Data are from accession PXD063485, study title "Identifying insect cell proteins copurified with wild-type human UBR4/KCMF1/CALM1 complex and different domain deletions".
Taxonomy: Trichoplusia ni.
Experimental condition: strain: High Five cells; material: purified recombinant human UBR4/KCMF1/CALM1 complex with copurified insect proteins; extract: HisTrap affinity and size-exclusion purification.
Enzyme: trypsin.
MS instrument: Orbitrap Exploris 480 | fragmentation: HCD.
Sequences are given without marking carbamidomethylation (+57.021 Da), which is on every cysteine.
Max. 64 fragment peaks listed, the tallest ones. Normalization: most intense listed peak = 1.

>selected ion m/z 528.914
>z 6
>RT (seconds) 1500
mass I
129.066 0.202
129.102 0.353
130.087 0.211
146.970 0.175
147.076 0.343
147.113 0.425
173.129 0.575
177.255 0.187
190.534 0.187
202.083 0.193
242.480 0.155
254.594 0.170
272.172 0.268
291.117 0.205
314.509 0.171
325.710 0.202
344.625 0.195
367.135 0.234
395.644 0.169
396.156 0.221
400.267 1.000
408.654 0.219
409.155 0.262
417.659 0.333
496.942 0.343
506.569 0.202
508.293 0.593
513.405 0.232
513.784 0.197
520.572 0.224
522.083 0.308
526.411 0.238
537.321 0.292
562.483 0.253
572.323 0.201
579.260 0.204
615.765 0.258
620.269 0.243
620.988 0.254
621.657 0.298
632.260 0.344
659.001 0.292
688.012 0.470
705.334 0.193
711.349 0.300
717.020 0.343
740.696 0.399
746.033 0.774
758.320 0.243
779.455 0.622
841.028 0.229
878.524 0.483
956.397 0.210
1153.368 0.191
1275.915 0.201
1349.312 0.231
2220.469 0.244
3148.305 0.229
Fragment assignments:
  147.113 y1
  400.267 y3
  537.321 y4
  325.710 y5 2+
  779.455 y6
  878.524 y7
  508.293 y8 2+
  572.323 y10 2+
  620.988 y17 3+
  659.001 y18 3+
  688.012 y19 3+
  717.020 y20 3+
  746.033 y21 3+
  367.135 b6 2+
  417.659 b7 2+
  956.397 b18 2+
  129.102 y1-H2O
  130.087 y1-NH3
  408.654 b7-H2O 2+
  129.066 int AG
  202.083 int SN
Peptide: [Carbamyl]-GQDHDHTVSSSNSGRSESNAGHVELHPRK (0.70)
Precursor neutral mass: 3167.440 Da